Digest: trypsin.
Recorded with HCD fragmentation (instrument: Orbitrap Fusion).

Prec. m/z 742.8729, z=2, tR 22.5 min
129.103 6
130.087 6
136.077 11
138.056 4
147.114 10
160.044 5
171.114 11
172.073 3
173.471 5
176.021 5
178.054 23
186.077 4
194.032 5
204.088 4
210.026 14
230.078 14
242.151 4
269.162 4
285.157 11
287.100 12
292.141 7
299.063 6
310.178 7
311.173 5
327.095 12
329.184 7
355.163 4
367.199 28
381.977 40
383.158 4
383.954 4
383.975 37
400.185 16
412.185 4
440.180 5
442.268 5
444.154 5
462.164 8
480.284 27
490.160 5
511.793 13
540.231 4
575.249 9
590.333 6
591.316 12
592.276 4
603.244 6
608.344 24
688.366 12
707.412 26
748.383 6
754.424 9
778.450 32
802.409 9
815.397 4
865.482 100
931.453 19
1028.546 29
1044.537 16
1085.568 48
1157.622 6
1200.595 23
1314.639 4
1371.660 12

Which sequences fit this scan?
LGNDGYSAVQLGYK
Probability: 99%

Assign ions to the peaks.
{"y1-H2O": 129.103, "y1-NH3": 130.087, "imm. Y": 136.077, "y1": 147.114, "b2": 171.114, "internal GN": 172.073, "internal ND": 230.078, "internal QL": 242.151, "b3": 285.157, "internal GND": 287.100, "y2": 310.178, "y3": 367.199, "b4-NH3": 383.158, "b4": 400.185, "b5-NH3": 440.180, "y4": 480.284, "y5-NH3": 591.316, "b6-NH3": 603.244, "y5": 608.344, "y6": 707.412, "y7": 778.450, "y8": 865.482, "y9": 1028.546, "y10": 1085.568, "y11": 1200.595, "y12": 1314.639, "y13": 1371.660}